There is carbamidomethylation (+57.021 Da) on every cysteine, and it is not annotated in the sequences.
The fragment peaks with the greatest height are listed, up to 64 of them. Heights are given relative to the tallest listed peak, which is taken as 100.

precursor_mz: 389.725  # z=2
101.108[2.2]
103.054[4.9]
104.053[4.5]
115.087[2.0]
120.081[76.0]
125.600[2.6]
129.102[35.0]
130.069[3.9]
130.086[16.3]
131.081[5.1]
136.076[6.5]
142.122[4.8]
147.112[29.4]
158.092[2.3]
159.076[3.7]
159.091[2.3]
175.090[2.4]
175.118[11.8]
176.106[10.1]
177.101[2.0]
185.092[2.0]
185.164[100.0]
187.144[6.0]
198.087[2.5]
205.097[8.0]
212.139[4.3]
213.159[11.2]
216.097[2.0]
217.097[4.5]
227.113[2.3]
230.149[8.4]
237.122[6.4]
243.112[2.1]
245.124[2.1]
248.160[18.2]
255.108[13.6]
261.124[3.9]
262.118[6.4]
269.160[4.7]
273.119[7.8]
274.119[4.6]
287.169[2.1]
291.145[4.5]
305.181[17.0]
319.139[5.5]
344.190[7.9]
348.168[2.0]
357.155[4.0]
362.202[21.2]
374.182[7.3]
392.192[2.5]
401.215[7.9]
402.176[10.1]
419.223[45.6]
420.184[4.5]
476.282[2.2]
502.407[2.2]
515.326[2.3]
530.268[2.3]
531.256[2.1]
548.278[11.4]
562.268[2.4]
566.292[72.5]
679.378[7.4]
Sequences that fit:
  LVFASNK (prob. 75%)
Explained peaks: 101.108 imm. K, 120.081 imm. F, 129.102 y1-H2O, 130.086 y1-NH3, 131.081 internal AS-CO, 147.112 y1, 159.076 internal AS, 185.164 a2, 213.159 b2, 255.108 internal ASN-H2O, 273.119 internal ASN, 401.215 y4-H2O, 419.223 y4, 548.278 y5-H2O, 566.292 y5

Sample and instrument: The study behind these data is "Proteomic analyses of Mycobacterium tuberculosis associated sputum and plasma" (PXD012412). Species in the dataset: Mycobacterium tuberculosis and Homo sapiens. Conditions of this sample: extract: FASP tryptic digest. Protein cleavage by trypsin. Fragmentation by HCD; spectra measured on Q Exactive.